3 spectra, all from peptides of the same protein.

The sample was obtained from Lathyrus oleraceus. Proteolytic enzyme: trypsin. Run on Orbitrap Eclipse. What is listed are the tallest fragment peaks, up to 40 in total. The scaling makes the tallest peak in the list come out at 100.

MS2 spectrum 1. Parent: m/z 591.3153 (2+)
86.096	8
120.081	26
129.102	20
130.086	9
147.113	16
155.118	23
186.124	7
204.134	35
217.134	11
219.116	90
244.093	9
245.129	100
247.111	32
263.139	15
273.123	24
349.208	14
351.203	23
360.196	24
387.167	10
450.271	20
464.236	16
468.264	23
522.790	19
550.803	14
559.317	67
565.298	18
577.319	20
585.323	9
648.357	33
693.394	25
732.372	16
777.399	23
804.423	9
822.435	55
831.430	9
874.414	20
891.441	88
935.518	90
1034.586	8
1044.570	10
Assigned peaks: 147.113 (y1), 204.134 (y2), 351.203 (y3), 450.271 (y4), 565.298 (y5), 693.394 (y6), 822.435 (y7), 935.518 (y8), 468.264 (y8²⁺), 1034.586 (y9), 247.111 (b2), 360.196 (b3), 831.430 (b7), 129.102 (y1-H2O), 130.086 (y1-NH3), 186.124 (y2-H2O), 804.423 (y7-H2O), 219.116 (a2), 559.317 (prec-CH4SO²⁺), 86.096 (imm. L/I), 120.081 (imm. F)
Rank 1: M(ox)VIEKDVFGK
P(correct): 0.99

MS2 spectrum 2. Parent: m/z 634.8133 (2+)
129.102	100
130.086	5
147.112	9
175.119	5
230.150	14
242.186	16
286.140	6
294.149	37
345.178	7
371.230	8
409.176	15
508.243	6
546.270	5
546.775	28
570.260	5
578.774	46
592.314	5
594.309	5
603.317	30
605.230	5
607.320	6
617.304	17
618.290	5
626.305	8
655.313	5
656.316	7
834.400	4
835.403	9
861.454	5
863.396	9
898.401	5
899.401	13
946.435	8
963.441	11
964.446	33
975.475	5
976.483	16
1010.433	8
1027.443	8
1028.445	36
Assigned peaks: 147.112 (y1), 294.149 (y2), 409.176 (y3), 508.243 (y4), 655.313 (y5), 898.401 (y7), 1027.443 (y8), 242.186 (b2), 371.230 (b3), 975.475 (b8), 129.102 (y1-H2O), 130.086 (y1-NH3), 230.150 (y2-CH4SO), 345.178 (y3-CH4SO), 834.400 (y7-CH4SO), 963.441 (y8-CH4SO), 626.305 (prec-NH3²⁺)
Rank 1: IKENEFVDM(ox)K
P(correct): 0.99

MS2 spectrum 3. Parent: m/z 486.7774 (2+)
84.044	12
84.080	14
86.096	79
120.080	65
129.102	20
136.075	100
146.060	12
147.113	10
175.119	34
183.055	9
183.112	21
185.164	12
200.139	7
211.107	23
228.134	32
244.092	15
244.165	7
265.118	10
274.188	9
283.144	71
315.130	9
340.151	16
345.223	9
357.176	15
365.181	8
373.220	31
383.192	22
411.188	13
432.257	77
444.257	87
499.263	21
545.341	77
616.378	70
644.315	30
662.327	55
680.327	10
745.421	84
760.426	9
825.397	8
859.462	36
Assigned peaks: 175.119 (y1), 274.188 (y2), 345.223 (y3), 432.257 (y4), 545.341 (y5), 616.378 (y6), 745.421 (y7), 859.462 (y8), 228.134 (b2), 357.176 (b3), 211.107 (b2-NH3), 340.151 (b3-NH3), 411.188 (b4-NH3), 200.139 (a2), 244.092 (internal NE), 315.130 (internal NEA), 84.044 (imm. E-H2O), 86.096 (imm. L/I)
Rank 1: LNEAISAVR
P(correct): 0.99

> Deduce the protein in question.
DUF6821 domain-containing protein (KIW84_012363, A0A9D5BHD1, Pisum sativum).

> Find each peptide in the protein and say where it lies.
IKENEFVDMK (75-84), MVIEKDVFGK (102-111), LNEAISAVR (188-196).

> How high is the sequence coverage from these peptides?
That is 29 of 215 residues, so 13%.